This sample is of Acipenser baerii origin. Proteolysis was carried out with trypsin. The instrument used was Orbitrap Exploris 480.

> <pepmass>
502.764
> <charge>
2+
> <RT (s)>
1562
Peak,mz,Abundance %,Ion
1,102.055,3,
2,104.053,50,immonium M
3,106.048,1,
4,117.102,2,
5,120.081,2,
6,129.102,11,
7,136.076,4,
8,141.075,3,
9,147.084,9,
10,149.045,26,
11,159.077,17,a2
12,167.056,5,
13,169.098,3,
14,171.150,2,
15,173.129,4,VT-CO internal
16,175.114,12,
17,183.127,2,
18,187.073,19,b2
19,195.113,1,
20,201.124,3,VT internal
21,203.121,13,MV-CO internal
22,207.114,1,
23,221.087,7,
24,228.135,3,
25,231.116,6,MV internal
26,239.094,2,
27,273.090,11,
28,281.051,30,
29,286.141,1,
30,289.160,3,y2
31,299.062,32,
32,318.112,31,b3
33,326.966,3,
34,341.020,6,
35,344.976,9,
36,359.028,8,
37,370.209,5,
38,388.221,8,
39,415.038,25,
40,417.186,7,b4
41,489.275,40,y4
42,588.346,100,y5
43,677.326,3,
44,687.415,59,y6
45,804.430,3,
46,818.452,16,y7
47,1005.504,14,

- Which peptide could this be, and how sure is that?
  DAMVVTVNR - confident